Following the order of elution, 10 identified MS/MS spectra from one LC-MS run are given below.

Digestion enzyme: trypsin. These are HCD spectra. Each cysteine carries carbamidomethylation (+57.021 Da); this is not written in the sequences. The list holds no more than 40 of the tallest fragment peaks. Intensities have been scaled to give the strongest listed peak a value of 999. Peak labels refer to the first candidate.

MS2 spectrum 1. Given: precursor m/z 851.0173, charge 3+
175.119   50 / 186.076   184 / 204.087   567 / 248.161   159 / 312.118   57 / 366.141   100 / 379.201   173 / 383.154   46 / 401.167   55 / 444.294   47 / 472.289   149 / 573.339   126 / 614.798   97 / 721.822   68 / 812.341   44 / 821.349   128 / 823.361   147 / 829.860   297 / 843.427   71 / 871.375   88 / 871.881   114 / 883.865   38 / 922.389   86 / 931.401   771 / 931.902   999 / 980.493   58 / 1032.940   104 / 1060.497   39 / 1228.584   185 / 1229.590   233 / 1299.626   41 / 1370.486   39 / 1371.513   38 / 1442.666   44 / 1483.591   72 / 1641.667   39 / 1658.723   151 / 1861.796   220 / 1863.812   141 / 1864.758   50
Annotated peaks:
931.902 Y1^2+ isotope
931.401 Y1^2+
204.087 oxonium HexNAc
829.860 Y0^2+
1861.796 Y1
186.076 oxonium HexNAc-H2O
379.201 y_3
248.161 y_2
1658.723 Y0
1032.940 Y2^2+
366.141 oxonium HexHexNAc
843.427 y_7
721.822 y_12^2+
980.493 y_8
Best match: TDSTCN[+892.3172]HSTYIMTK
Probability: 0.90

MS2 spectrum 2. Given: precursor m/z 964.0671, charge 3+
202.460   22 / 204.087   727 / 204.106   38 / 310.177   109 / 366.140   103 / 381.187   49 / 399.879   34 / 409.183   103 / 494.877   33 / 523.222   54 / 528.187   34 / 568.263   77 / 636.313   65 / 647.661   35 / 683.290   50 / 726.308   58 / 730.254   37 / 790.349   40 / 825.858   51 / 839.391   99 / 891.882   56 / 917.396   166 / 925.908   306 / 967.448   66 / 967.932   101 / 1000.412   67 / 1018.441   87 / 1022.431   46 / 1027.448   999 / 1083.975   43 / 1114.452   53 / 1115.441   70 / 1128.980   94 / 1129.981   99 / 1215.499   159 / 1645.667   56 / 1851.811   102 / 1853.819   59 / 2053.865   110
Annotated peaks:
1027.448 Y1^2+
204.087 oxonium HexNAc
925.908 Y0^2+
1215.499 y_10
2053.865 Y1
310.177 y_2
366.140 oxonium HexHexNAc
409.183 b_4
1128.980 Y2^2+
568.263 y_4
1000.412 y_8
636.313 b_6
523.222 b_5
1114.452 y_9
825.858 y_14^2+
683.290 y_5
381.187 a_4
790.349 y_13^2+
528.187 oxonium Hex2HexNAc
Best match: AEAHNITNTSEDEEYK carrying about 1038 Da of N-glycan of unsettled composition, taking the precursor as the M+1 isotope peak
Probability: 0.90

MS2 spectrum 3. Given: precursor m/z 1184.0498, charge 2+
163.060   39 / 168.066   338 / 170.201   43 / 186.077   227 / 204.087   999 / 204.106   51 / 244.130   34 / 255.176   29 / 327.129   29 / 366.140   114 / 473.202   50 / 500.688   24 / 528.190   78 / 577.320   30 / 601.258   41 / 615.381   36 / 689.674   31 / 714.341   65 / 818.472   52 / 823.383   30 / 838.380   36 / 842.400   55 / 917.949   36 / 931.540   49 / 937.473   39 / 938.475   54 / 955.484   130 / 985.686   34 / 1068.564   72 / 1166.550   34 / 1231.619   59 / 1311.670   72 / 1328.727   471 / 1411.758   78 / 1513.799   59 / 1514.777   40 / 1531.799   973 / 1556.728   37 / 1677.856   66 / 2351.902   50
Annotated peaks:
204.087 oxonium HexNAc
1531.799 Y1
1328.727 Y0
168.066 oxonium HexNAc-2H2O
186.077 oxonium HexNAc-H2O
955.484 b_9
366.140 oxonium HexHexNAc
528.190 oxonium Hex2HexNAc
1068.564 b_10
1677.856 Y1+Fuc
714.341 b_7
842.400 b_8
473.202 b_5
601.258 b_6
937.473 b_9-18
615.381 y_5
244.130 y_2-17
327.129 b_4-18
Best match: ADSAQQLQILN[+1038.3751]K
Probability: 0.90

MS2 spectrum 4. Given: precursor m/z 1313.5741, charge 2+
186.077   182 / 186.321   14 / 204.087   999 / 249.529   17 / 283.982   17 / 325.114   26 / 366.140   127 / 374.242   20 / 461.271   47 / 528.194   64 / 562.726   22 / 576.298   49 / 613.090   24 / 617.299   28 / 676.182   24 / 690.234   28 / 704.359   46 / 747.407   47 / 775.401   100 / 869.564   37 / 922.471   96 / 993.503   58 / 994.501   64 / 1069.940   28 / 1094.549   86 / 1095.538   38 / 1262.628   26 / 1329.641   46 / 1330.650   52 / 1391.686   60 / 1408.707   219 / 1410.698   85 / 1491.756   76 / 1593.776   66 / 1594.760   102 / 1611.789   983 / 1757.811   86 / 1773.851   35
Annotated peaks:
204.087 oxonium HexNAc
1611.789 Y1
1408.707 Y0
186.077 oxonium HexNAc-H2O
366.140 oxonium HexHexNAc
775.401 y_7
922.471 y_8
1094.549 y_10
994.501 y_9 isotope
528.194 oxonium Hex2HexNAc
993.503 y_9
576.298 y_5
461.271 y_4
704.359 y_6
617.299 b_6-17
374.242 y_3
Best match: SN[+1216.4229]LTAFAQDSNIK isolated at M+1
Probability: 0.90

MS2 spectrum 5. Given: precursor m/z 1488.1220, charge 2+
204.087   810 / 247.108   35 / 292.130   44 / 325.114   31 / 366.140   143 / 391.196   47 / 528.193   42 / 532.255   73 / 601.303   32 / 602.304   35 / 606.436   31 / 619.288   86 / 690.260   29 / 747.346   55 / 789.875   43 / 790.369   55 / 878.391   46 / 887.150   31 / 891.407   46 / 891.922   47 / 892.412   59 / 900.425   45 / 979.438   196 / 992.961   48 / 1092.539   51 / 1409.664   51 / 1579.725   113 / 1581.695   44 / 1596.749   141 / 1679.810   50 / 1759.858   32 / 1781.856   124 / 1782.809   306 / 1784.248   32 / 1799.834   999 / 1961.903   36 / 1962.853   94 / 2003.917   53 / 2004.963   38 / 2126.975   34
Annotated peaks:
1799.834 Y1
204.087 oxonium HexNAc
979.438 y_8
366.140 oxonium HexHexNAc
1596.749 Y0
619.288 y_5
532.255 y_4
747.346 y_6
391.196 b_3
878.391 y_7
900.425 Y1^2+
292.130 b_2
528.193 oxonium Hex2HexNAc
601.303 b_5-17
Best match: QYVN[+1378.4757]ITMQSPMER
Probability: 0.90

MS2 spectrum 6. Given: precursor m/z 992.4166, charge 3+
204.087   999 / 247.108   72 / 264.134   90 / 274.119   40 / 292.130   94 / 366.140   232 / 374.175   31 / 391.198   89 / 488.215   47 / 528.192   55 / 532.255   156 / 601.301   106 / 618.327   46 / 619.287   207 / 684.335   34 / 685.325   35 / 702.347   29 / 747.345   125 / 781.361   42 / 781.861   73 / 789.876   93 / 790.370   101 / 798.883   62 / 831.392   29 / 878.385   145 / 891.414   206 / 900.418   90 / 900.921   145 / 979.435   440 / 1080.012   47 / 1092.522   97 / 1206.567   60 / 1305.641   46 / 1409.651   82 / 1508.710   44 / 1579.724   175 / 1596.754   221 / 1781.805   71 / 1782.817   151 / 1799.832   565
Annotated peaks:
204.087 oxonium HexNAc
1799.832 Y1
979.435 y_8
366.140 oxonium HexHexNAc
1596.754 Y0
619.287 y_5
532.255 y_4
878.385 y_7
900.921 Y1^2+ isotope
747.345 y_6
601.301 b_5-17
1092.522 y_9
292.130 b_2
900.418 Y1^2+
264.134 a_2
391.198 b_3
798.883 Y0^2+
1206.567 y_10
528.192 oxonium Hex2HexNAc
488.215 b_4-17
1305.641 y_11
618.327 b_5
274.119 b_2-18
374.175 y_6^2+
702.347 b_6-17
Best match: QYVN[+1378.4757]ITMQSPMER
Probability: 0.90

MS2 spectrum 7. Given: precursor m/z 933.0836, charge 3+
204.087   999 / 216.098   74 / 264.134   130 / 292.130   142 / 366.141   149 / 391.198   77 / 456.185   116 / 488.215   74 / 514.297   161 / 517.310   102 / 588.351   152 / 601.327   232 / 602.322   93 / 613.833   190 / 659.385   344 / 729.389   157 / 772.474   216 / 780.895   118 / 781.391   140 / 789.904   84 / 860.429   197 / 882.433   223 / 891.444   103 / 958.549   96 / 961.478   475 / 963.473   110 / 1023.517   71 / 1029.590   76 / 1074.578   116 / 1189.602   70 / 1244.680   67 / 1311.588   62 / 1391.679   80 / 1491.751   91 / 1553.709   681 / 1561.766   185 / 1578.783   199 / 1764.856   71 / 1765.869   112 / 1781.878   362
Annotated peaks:
204.087 oxonium HexNAc
961.478 y_8
1781.878 Y1
601.327 y_5
1578.783 Y0
860.429 y_7
514.297 y_4
729.389 y_6
366.141 oxonium HexHexNAc
292.130 b_2
264.134 a_2
891.444 Y1^2+
789.904 Y0^2+
391.198 b_3
216.098 int. QS
488.215 b_4-17
Best match: QYVNITMQSPIER plus an N-glycan near 1216 Da; its composition is open, taking the precursor as the M+2 isotope peak
Probability: 0.90

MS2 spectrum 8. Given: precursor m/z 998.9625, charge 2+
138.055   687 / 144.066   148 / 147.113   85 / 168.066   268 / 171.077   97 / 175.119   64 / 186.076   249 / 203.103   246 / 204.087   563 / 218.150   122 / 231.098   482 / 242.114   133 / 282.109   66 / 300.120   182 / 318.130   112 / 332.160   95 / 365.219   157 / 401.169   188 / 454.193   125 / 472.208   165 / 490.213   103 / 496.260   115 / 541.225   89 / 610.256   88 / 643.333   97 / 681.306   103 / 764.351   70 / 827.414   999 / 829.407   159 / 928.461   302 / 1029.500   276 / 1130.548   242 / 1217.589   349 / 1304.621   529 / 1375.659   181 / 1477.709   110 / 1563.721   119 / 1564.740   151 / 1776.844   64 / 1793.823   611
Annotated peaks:
827.414 y_7
138.055 oxonium HexNAc fragment
1793.823 Y0
204.087 oxonium HexNAc
1304.621 y_12
231.098 b_2
1217.589 y_11
928.461 y_8
1029.500 y_9
168.066 oxonium HexNAc-2H2O
186.076 oxonium HexNAc-H2O
203.103 a_2
1130.548 y_10
401.169 b_4-18
300.120 b_3-18
1375.659 y_13
472.208 b_5-18
365.219 y_3
144.066 oxonium HexNAc fragment
218.150 y_2
496.260 y_4
318.130 b_3
681.306 int. PSFMFA
490.213 b_5
643.333 y_5
332.160 int. PSF
147.113 y_1
Best match: TESTASSTTTPSFMFAK with O-linked sugar of composition HexNAc1 (+203.079 Da) (unlocalised)
Probability: 0.90

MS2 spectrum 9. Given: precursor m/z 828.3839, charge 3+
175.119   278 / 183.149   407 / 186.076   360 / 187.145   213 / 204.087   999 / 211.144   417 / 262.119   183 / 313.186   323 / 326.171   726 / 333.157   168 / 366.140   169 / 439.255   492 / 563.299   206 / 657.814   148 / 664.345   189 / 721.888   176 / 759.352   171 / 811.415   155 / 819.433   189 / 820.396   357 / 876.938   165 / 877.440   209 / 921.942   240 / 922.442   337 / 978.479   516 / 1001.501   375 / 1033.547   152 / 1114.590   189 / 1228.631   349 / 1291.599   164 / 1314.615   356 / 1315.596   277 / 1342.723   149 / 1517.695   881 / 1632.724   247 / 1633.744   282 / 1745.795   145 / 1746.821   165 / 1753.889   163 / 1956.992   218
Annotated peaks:
204.087 oxonium HexNAc
326.171 int. PID
978.479 Y1^2+
439.255 b_4
211.144 b_2
183.149 a_2
186.076 oxonium HexNAc-H2O
820.396 y_14^2+
1314.615 y_11
175.119 y_1
877.440 Y0^2+ isotope
563.299 y_5
664.345 y_6
262.119 int. NF
366.140 oxonium HexHexNAc
876.938 Y0^2+
811.415 y_7
657.814 y_11^2+
Best match: IPIDPEYN[+730.2644]FTMGSLR
Probability: 0.90

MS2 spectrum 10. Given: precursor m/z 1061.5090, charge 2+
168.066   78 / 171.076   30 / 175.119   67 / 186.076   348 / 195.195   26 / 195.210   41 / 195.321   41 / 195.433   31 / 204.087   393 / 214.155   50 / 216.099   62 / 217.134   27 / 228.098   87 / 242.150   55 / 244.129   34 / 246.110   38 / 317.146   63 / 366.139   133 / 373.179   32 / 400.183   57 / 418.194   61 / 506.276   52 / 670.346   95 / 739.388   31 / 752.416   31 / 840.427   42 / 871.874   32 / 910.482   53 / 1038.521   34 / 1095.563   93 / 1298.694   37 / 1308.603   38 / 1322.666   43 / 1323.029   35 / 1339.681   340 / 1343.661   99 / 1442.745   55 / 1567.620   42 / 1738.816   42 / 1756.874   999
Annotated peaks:
1756.874 Y0
204.087 oxonium HexNAc
186.076 oxonium HexNAc-H2O
1339.681 y_12
366.139 oxonium HexHexNAc
670.346 y_12^2+
1095.563 y_10
228.098 b_3-18
168.066 oxonium HexNAc-2H2O
175.119 y_1
317.146 b_4
216.099 int. QS
418.194 b_5
400.183 b_5-18
910.482 y_8
506.276 y_4
1322.666 y_12-17
246.110 b_3
244.129 int. AAT
752.416 y_6
Best match: SSAATPFGQSAFVSMLR plus O-linked sugar of composition HexNAc1Hex1 (+365.132 Da), site not determined
Probability: 0.90